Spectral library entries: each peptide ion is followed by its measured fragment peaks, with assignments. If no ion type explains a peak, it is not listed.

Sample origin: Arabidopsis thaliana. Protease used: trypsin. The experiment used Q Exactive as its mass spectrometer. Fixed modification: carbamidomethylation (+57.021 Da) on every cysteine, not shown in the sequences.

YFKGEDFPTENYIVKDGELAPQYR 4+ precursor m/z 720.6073
430.195 18 internal KGED
546.272 5 y4-17
563.296 100 y4
588.806 25 y10^2+
598.767 5 b10-18^2+
605.260 4 internal PTENY
634.332 29 y5
638.341 14 y11^2+
694.882 15 y12^2+
740.322 23 b6
747.422 23 y6
776.412 12 y13^2+
833.435 26 y14^2+
859.401 6 a7
869.385 5 b7-18
887.396 66 b7
933.478 29 y8
939.970 5 y16-17^2+
948.482 21 y16^2+
997.007 23 y17^2+
1048.510 62 y9
1067.493 16 b9-18
1085.499 7 b9
1176.610 43 y10
1275.671 40 y11
Confidence in the match: 0.99

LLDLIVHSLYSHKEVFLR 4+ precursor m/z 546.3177
342.204 26 b3
464.777 8 y7^2+
505.942 25 y12^3+
508.293 6 y8^2+
534.343 12 y4
538.966 23 y13^3+
576.663 14 y14^3+
589.826 9 y9^2+
614.360 16 y15^3+
646.365 9 y10^2+
652.698 58 y16^3+
663.385 35 y5
680.878 7 y11-18^2+
689.883 77 y11^2+
749.406 19 y12-18^2+
758.417 100 y12^2+
791.485 31 y6
798.935 9 y13-18^2+
807.944 78 y13^2+
864.488 35 y14^2+
921.034 8 y15^2+
928.547 10 y7
978.545 7 y16^2+
1015.567 24 y8
1178.639 26 y9
1291.718 19 y10
1378.755 40 y11
Confidence in the match: 0.99